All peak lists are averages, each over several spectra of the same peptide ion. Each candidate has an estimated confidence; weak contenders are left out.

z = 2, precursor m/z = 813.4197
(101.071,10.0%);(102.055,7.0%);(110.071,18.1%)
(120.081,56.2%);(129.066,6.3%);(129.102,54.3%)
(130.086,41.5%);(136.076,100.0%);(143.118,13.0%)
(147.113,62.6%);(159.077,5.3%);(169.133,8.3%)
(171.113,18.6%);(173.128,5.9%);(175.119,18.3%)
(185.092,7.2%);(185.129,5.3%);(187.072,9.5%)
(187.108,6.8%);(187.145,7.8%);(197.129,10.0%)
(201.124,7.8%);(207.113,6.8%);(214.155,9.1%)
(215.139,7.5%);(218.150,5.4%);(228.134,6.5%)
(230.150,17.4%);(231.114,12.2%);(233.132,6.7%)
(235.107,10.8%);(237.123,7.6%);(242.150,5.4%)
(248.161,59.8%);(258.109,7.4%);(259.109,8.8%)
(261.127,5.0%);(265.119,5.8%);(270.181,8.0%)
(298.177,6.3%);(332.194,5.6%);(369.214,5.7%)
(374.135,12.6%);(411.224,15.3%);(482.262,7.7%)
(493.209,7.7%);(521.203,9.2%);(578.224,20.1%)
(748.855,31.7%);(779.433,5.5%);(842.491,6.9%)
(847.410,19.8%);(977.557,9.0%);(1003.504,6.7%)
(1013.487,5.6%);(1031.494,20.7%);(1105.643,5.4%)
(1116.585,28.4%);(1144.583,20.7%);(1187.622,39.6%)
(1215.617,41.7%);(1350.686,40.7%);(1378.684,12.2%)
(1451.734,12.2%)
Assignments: 147.113: y1, 248.161: y2, 411.224: y3, 482.262: y4, 779.433: y7, 1105.643: y10, 259.109: b2, 374.135: b3, 521.203: b4, 578.224: b5, 847.410: b7, 1031.494: b9, 1144.583: b10, 1215.617: b11, 1378.684: b12, 129.102: y1-H2O, 130.086: y1-NH3, 230.150: y2-H2O, 1013.487: b9-H2O, 231.114: a2, 493.209: a4, 1003.504: a9, 1116.585: a10, 1187.622: a11, 1350.686: a12, 143.118: int(GL-CO), 171.113: int(GL), 173.128: int(SI-CO), 185.092: int(PS), 185.129: int(IA), 201.124: int(SI), 207.113: int(AY-CO), 235.107: int(AY), 237.123: int(YT-CO), 265.119: int(YT), 298.177: int(PSI), 369.214: int(PSIA), 120.081: Imm-F, 136.076: Imm-Y
Suggested sequence: Q(-17.03)FDFGLRPSIAYTK (confident)
Calculated mass: 1624.8249 Da | Intensity explained: 78% | Backbone bonds with an ion: 10 of 13

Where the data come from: Source species: Escherichia coli. The data were collected using HCD fragmentation.